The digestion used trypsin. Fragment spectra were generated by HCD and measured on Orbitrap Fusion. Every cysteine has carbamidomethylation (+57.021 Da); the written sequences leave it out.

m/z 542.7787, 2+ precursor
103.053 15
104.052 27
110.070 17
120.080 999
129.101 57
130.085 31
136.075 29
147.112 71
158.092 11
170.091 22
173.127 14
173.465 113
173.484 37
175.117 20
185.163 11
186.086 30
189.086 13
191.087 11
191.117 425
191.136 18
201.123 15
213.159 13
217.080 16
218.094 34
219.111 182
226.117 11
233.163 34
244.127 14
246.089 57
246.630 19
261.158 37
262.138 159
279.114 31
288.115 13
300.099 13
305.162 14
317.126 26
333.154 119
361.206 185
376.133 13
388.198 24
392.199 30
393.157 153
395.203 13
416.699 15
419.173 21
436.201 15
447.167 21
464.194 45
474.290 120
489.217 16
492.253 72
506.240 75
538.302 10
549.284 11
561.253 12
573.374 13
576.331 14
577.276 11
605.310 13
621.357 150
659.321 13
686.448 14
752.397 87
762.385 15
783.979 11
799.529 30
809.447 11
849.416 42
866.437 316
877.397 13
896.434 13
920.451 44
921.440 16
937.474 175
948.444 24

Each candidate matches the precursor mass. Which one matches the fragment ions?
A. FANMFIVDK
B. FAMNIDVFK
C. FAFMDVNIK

A, that is, FANMFIVDK. Compare the matched b and y ions: 11 for A, 7 for B and 4 for C.

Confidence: confident, 99%
Peak assignments:
  104.052 Imm-M
  120.080 Imm-F
  129.101 y1-H2O
  130.085 y1-NH3
  147.112 y1
  158.092 internal-AN-CO
  185.163 internal-IV-CO
  186.086 internal-AN
  191.117 a2
  213.159 internal-IV
  218.094 internal-NM-CO
  219.111 b2
  233.163 internal-FI-CO
  244.127 y2-H2O
  246.089 internal-NM
  261.158 internal-FI
  262.138 y2
  279.114 internal-MF
  305.162 a3
  317.126 internal-ANM
  333.154 b3
  361.206 y3
  392.199 internal-MFI
  393.157 internal-NMF
  436.201 a4
  447.167 b4-NH3
  464.194 b4
  474.290 y4
  506.240 internal-NMFI
  621.357 y5
  752.397 y6
  849.416 y7-NH3
  866.437 y7
  920.451 y8-NH3
  937.474 y8